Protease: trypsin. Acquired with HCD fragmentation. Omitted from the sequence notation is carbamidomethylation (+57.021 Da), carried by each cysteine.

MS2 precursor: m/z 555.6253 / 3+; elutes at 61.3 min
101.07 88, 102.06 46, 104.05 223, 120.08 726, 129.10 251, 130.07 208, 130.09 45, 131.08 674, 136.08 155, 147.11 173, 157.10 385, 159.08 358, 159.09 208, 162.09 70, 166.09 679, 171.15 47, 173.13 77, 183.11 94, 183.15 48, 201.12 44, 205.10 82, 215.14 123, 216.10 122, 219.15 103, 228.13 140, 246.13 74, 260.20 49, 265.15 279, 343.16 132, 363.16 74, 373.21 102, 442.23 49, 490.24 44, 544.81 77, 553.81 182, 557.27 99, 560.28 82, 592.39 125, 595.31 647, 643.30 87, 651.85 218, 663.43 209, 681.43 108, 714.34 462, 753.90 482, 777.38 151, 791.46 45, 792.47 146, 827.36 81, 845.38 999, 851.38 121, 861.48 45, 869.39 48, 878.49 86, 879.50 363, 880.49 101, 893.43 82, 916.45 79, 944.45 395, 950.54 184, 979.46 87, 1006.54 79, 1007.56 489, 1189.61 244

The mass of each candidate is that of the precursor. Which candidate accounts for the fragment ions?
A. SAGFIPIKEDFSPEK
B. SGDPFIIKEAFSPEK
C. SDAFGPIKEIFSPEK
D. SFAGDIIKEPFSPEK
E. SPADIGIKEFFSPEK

Answer: A, SAGFIPIKEDFSPEK. How many b and y ions does each candidate match? 11 for A, 2 for B, 2 for C, 4 for D and 2 for E.

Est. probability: 0.99
Interpreted peaks: 147.11 (y1), 373.21 (y3), 851.38 (y7), 490.24 (y8²⁺), 1189.61 (y10), 595.31 (y10²⁺), 651.85 (y11²⁺), 753.90 (y13²⁺), 159.08 (b2), 216.10 (b3), 363.16 (b4), 129.10 (y1-H2O), 130.09 (y1-NH3), 442.23 (y4-H2O), 131.08 (a2), 102.06 (Imm-E), 120.08 (Imm-F)